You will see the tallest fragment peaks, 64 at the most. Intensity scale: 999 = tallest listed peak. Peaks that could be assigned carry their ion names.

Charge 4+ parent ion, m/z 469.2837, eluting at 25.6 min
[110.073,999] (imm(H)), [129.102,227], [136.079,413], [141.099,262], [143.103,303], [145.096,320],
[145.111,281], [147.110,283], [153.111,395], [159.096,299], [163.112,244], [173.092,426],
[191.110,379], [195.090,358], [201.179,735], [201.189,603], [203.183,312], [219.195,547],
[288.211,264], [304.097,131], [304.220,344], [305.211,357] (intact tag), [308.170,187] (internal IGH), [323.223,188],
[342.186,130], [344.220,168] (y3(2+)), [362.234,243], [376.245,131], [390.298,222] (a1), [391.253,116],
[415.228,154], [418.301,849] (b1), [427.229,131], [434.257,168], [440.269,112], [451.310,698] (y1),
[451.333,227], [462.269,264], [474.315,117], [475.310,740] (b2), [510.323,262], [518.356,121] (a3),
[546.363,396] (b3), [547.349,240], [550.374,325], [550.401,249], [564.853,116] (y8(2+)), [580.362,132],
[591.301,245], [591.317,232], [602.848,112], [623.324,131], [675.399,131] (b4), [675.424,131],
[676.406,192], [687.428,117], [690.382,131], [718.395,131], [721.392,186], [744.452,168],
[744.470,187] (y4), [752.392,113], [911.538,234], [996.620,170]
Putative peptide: (+304.21)-IGAEATAVIGHVK(+304.21)
Certainty: 99%
Lower-ranked matches: none
Formula: C70[13C]14H144N22[15N]2O23; Theoretical neutral mass: 1873.1247 Da; Error: -10.1 ppm; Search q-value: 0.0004; Source protein: Uncharacterized protein (Ahy_B06g079855, A0A444YGD3); Observed mass: 1873.106 Da

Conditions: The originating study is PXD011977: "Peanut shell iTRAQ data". The sample analysed here came from Arachis hypogaea. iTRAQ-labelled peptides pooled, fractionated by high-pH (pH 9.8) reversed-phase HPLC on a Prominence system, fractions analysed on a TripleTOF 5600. Conditions of this sample: run type: fraction series; material: shell; extract: high-pH reversed-phase peptide fraction; itraq channels: mixed treatment conditions. Cleaved with trypsin. Recorded on TripleTOF 5600.